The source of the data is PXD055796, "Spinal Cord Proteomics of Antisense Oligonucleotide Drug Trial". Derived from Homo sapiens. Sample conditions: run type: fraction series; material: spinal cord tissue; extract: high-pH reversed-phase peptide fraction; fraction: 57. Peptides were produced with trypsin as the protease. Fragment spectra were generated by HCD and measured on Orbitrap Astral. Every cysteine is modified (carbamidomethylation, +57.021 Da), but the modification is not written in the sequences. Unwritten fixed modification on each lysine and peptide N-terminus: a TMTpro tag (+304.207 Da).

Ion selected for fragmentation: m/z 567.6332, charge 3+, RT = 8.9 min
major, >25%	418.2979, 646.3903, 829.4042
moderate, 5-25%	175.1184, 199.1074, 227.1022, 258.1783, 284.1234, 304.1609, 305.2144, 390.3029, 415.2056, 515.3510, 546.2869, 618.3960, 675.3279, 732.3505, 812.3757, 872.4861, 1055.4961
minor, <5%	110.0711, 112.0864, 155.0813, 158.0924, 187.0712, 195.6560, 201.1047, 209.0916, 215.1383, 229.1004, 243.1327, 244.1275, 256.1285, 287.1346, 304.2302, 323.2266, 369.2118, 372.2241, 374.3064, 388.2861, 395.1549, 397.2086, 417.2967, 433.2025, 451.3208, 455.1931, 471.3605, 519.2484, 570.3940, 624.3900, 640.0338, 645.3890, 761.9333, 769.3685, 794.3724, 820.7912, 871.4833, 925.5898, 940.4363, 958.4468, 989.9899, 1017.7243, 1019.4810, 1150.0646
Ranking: {"LPMPEPGELEER": "secure, 99%"}
Calculated monoisotopic mass: 1699.8776 Da
Mass error: +0.1 ppm
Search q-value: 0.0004
Interpreted peaks: 418.2979 (b1), 829.4042 (y7), 646.3903 (b3), 732.3505 (y6), 199.1074 (int(PE-CO)), 227.1022 (int(PE)), 390.3029 (a1), 175.1184 (y1), 415.2056 (y7++), 304.1609 (y2), 618.3960 (a3), 546.2869 (y4), 515.3510 (b2), 1055.4961 (y9), 872.4861 (b5), 284.1234 (int(EPG)), 675.3279 (y5), 812.3757 (y7-NH3), 305.2144 (cleaved tag), 958.4468 (y8), 155.0813 (int(PG)), 397.2086 (int(PGEL)), 940.4363 (y8-H2O), 187.0712 (int(GE)), 158.0924 (y1-NH3), 519.2484 (y9-H2O++), 433.2025 (y3), 243.1327 (int(EL)), 201.1047 (int(PM-CO)), 215.1383 (int(EL-CO)), 287.1346 (y2-NH3), 455.1931 (int(PMPE)), 229.1004 (int(PM)), 112.0864 (immonium R-NH3), 209.0916 (int(PE-H2O))